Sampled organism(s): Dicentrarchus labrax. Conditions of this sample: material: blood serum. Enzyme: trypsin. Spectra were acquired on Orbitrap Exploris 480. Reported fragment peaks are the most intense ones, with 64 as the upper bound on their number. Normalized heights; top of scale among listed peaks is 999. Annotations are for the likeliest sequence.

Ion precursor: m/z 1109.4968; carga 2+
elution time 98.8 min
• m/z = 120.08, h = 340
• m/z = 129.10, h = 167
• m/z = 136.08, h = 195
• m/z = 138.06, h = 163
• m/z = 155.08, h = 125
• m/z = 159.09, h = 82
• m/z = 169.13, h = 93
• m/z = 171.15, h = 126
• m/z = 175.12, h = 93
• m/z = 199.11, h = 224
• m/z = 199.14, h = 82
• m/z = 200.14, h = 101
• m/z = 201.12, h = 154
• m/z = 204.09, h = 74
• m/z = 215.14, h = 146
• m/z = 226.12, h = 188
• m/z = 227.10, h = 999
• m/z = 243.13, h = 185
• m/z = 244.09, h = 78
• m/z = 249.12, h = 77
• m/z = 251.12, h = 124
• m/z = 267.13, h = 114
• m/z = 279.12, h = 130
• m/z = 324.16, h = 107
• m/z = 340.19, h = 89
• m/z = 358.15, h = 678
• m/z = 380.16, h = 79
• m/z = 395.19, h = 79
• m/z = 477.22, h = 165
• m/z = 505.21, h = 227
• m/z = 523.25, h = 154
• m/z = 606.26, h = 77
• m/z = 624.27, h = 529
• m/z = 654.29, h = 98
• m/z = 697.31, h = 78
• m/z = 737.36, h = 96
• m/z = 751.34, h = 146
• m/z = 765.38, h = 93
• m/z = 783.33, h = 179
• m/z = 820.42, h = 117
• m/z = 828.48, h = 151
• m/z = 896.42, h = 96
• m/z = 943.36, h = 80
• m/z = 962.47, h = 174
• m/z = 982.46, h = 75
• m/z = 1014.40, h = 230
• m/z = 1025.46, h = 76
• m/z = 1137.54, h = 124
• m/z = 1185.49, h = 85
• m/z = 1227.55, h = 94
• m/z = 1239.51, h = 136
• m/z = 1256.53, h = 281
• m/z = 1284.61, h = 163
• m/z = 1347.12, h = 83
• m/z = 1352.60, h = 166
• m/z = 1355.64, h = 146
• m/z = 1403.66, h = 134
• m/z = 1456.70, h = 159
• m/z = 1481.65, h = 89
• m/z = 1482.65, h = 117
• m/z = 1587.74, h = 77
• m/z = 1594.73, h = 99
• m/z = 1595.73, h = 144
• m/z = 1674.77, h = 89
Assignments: 358.15 is internal-PEM, 624.27 is y5, 120.08 is imm. F, 1256.53 is b11, 505.21 is internal-PEMF, 226.12 is internal-APG, 243.13 is b2, 962.47 is y9, 523.25 is internal-PPEAQ, 215.14 is a2, 1595.73 is b15 isotope, 1239.51 is b11-NH3, 1482.65 is b14 isotope, 267.13 is y2, 324.16 is internal-EPP, 1594.73 is b15, 737.36 is y6, 896.42 is b8, 765.38 is b7, 340.19 is b3, 1481.65 is b14, 1674.77 is b16-NH3, 1185.49 is b10, 380.16 is y3-H2O, 606.26 is y5-H2O, 249.12 is y2-H2O, 1025.46 is b9
Top hit: LEPPEAQMEC(+57.02)APGALPEMFT
Probability correct: 99%
Not ruled out: none
Modified residues: carbamidomethylation on C10 | Monoisotopic mass: 2216.9792 Da | Error: -0.1 ppm | Matched intensity: 45% | Bonds covered: 10 of 19 | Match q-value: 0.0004 | Protein: Cystatin kininogen-type domain-containing protein (kng1, A0A8P4KQN8) | Location: 324-343 | Protein's organism: Dicentrarchus labrax | Precursor neutral mass: 2216.979 Da | Termini: one end was not made by the enzyme